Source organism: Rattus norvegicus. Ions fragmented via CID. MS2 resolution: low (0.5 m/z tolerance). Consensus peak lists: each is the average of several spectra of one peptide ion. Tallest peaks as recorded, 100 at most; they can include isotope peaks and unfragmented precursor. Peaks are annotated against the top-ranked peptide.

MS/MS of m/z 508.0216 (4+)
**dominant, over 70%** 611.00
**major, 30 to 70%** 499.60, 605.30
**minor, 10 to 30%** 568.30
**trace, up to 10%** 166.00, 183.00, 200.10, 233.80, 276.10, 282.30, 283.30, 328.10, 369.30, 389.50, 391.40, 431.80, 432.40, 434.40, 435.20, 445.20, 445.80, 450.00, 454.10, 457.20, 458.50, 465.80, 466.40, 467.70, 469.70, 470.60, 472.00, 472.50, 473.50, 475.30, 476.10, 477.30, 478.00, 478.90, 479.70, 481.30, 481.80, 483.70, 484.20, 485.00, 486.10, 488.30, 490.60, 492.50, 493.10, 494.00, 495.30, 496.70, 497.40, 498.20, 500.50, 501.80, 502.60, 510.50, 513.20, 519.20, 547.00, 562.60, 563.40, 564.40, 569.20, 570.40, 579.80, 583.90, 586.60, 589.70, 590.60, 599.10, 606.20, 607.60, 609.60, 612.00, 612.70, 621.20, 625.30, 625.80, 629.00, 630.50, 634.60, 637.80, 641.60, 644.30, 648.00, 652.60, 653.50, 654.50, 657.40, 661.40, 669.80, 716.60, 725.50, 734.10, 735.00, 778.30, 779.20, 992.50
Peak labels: 568.30: y16^3, 519.20: y15^3, 282.30: y5^2, 778.30: y15^2, 563.40: y5, 200.10: b2, 475.30: b4, 586.60: y11^2, 734.10: b14^2, 183.00: b2-NH3, 564.40: y5+i, 476.10: b4+i
Possible sequences:
1) AQQM(ox)PGTKPQGPTKPPPPR, very strong
Formula: C88H145N27O26S | Bonds covered: 5 of 18 | Order not shown by the fragments: A1-Q2, P5-K8, P9-K14, P15-R19